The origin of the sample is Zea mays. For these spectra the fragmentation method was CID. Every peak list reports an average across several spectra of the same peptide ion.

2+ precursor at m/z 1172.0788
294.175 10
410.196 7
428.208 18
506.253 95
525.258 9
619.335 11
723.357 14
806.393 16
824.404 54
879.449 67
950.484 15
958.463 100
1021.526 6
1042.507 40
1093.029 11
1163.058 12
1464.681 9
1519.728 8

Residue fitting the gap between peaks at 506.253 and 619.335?
A gap of 113.082 fits leucine or isoleucine (L/I), residue mass 113.084.

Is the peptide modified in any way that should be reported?
Modifications to report: none.

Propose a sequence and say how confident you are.
ASTPAPPTTPGDASAAAPYIPDFK
Chance of being right: 0.99

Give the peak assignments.
294.175 y2; 506.253 y4; 619.335 y5; 879.449 y7; 950.484 y8; 1021.526 y9; 1519.728 y15; 958.463 y19^2+; 1042.507 y21^2+; 1093.029 y22^2+; 428.208 b5; 525.258 b6; 723.357 b8; 824.404 b9; 1464.681 b17; 410.196 b5-H2O; 806.393 b9-H2O; 1163.058 precursor-H2O^2+

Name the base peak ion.
The annotation at m/z 958.463 is y19^2+, which stands for the last 19 residues (PPTTPGDASAAAPYIPDFK), charge 2+.